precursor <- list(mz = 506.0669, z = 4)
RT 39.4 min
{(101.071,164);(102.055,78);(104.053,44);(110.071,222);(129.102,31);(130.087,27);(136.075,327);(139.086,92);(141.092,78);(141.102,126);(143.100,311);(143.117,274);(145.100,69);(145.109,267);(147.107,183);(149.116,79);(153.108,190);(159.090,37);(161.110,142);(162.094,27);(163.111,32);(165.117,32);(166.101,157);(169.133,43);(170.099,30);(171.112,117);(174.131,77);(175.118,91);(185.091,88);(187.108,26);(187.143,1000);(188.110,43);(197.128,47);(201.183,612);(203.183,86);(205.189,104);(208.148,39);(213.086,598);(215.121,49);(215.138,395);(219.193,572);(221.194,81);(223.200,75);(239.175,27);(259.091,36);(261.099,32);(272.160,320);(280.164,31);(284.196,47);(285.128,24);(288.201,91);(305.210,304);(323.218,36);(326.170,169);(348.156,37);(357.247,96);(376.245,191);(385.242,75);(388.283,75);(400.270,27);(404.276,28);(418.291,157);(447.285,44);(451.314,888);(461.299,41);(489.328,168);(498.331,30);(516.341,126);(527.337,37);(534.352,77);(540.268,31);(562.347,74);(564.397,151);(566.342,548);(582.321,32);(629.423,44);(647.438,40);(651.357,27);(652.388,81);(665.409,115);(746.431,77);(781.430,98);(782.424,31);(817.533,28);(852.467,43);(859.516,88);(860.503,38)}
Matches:
  TLGILTK[iTRAQ8plex]PDLVDK[iTRAQ8plex], 0.85
  TIGILTK[iTRAQ8plex]PDLVDK[iTRAQ8plex], 0.15
Leucine and isoleucine cannot be told apart here.
Matched intensity: 37% | Bond coverage: 8 of 12 | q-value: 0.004 | Neutral mass: 2020.238 Da | Order not shown by the fragments: T1-L2, T6-K7, P8-L10
Peak labels, assuming the first: a2 (187.143), b2-H2O (197.128), b2 (215.138), b3 (272.160), int. LGI (284.196), cleaved tag (305.210), int. PDL (326.170), a4 (357.247), b4 (385.242), y1 (451.314), b5 (498.331), b7^2+ (516.341), int. PDLVD (540.268), y2 (566.342), int. LTK[iTRAQ8plex]-H2O (629.423), int. LTK[iTRAQ8plex] (647.438), y3 (665.409), int. TK[iTRAQ8plex]PD (746.431)

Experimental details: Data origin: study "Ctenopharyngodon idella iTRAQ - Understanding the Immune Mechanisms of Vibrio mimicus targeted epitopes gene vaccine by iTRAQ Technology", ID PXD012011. The sample was taken from Ctenopharyngodon idella. Protein extraction, trypsin digestion, iTRAQ 8-plex labelling (119, 121), strong cation exchange fractionation into 12 fractions, C18 desalting, nano-LC-MS/MS. Cleaved with trypsin. Which instrument? Q Exactive.